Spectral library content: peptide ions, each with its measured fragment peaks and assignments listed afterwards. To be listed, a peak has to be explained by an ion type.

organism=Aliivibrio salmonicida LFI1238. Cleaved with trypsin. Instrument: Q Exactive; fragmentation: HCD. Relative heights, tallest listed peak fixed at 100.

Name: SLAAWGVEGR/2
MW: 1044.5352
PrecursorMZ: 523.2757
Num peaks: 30
84.045 4 immonium E-H2O
86.097 41 immonium L/I
112.087 2 immonium R-NH3
115.087 5 internal-AA-CO
129.102 9 internal-GV-CO
143.081 4 internal-AA
157.097 2 internal-GV
158.092 3 y1-NH3
159.092 15 immonium W
173.128 100 a2
175.119 6 y1
185.128 2 internal-LA
201.123 68 b2
215.114 2 y2-NH3
232.140 14 y2
244.108 2 internal-WG
244.165 21 a3
254.150 4 b3-H2O
258.123 3 internal-AW
272.160 41 b3
325.187 2 b4-H2O
343.197 6 b4
343.666 9 y6-NH3^2
352.179 4 y6^2
361.182 5 y3
460.251 5 y4
517.273 36 y5
703.351 21 y6
774.388 10 y7
845.425 13 y8
Match probability: 99%

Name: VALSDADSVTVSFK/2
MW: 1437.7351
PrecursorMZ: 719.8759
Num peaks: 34
120.081 35 immonium F
129.102 27 y1-H2O
130.086 12 y1-NH3
143.118 58 a2
147.113 22 y1
157.134 19 internal-AL-CO
159.077 4 internal-DA-CO
171.113 100 b2
173.128 16 internal-LS-CO
183.113 5 internal-LS-H2O
185.128 12 internal-AL
187.071 4 internal-DA
187.108 26 internal-SV
201.123 23 internal-LS
203.066 8 internal-SD
254.150 11 internal-ALS-H2O
272.160 5 internal-ALS
274.103 6 internal-SDA
284.197 11 b3
294.181 9 y2
298.140 8 internal-LSD-H2O
316.150 9 internal-LSD
381.213 28 y3
387.188 4 internal-ALSD
389.130 6 internal-SDAD
480.281 10 y4
581.329 18 y5
680.396 4 y6
767.430 16 y7
882.456 16 y8
953.493 13 y9
1068.521 17 y10
1155.553 28 y11
1268.637 4 y12
Match probability: 99%

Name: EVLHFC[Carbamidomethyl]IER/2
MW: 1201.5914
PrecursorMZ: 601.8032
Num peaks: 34
84.045 5 immonium E-H2O
86.097 45 immonium L/I
102.055 7 a1
110.072 100 immonium H
112.087 3 immonium R-NH3
120.081 10 immonium F
133.043 3 immonium C(cam)
158.092 5 y1-NH3
175.119 33 y1
201.123 56 a2
211.108 9 b2-H2O
223.155 12 internal-LH-CO
229.118 29 b2
246.127 4 internal-C[Carbamidomethyl]I-CO
251.150 20 internal-LH
257.140 6 internal-HF-CO
274.122 3 internal-C[Carbamidomethyl]I
285.134 8 internal-HF
287.135 3 y2-NH3
304.162 4 y2
308.106 4 internal-FC[Carbamidomethyl]
398.219 4 internal-LHF
417.246 5 y3
431.205 55 y6^2
451.266 4 a4
461.251 9 b4-H2O
479.262 5 b4
487.748 14 y7^2
537.281 2 y8^2
577.276 26 y4
592.798 18 p-H2O^2
724.344 59 y5
861.403 25 y6
974.486 9 y7
Match probability: 99%

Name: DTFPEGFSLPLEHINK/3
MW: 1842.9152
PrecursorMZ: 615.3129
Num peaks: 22
129.102 74 y1-H2O
130.086 30 y1-NH3
147.113 46 y1
189.087 60 a2
199.071 48 b2-H2O
217.082 58 b2
261.156 47 y2
284.124 65 internal-PEG
346.140 34 b3-H2O
374.240 17 y3
425.743 41 y7^2
431.193 23 internal-FPEG
477.245 23 internal-PLEH
511.300 33 y4
590.333 30 y10-H2O^2
640.340 26 y5
704.372 17 internal-PLEHIN
740.895 20 y13^2
741.397 29 y13^2 iso1
850.478 100 y7
963.563 16 y8
1050.595 26 y9
Match probability: 99%

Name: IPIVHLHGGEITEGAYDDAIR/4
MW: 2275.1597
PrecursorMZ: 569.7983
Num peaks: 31
175.119 28 y1
183.149 24 a2
187.071 7 internal-GE
211.144 28 b2
213.087 25 internal-TE-H2O
231.097 7 internal-TE
244.093 8 internal-GGE
251.103 7 internal-YD-CO
271.176 7 y2-NH3
279.097 10 internal-YD
288.119 18 internal-TEG
288.203 11 y2
302.098 7 internal-DDA
310.212 8 internal-PIV
359.240 48 y3
376.682 8 y6^2
447.271 6 internal-PIVH
474.267 65 y4
527.296 48 b10^2
560.354 9 b5
583.838 11 b11^2
589.294 100 y5
625.356 25 b12-H2O^2
634.364 6 b12^2
727.394 18 b14^2
752.357 59 y6
823.393 9 y7
880.413 24 y8
1009.460 8 y9
1053.585 18 b10
1166.667 7 b11
Match probability: 99%

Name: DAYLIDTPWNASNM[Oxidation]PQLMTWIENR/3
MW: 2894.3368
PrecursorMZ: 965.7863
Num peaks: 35
199.180 7 internal-LI-CO
201.123 17 internal-ID-CO
217.082 6 internal-DT
226.118 21 internal-PQ
227.175 7 internal-LI
229.118 6 internal-ID
249.159 7 internal-YL-CO
256.144 7 internal-PW-CO
272.136 9 y2-NH3
277.155 7 internal-YL
284.139 15 internal-PW
289.162 25 y2
330.166 7 internal-IDT
339.202 9 internal-PQL
350.134 100 b3
398.183 18 internal-PWN
418.204 29 y3
463.218 47 b4
469.219 11 internal-PWNA
531.288 29 y4
576.303 11 b5
644.330 8 y10^2
717.367 19 y5
792.376 7 b7
818.414 28 y6
949.456 28 y7
1052.496 6 y17^2
1062.541 22 y8
1270.623 7 y10-NH3
1287.651 64 y10
1370.688 7 y11-CH4SO
1571.772 6 y13-CH4SO
1572.764 8 y13-CH4SO iso1
1635.753 6 y13
1642.808 7 y14-CH4SO
Match probability: 99%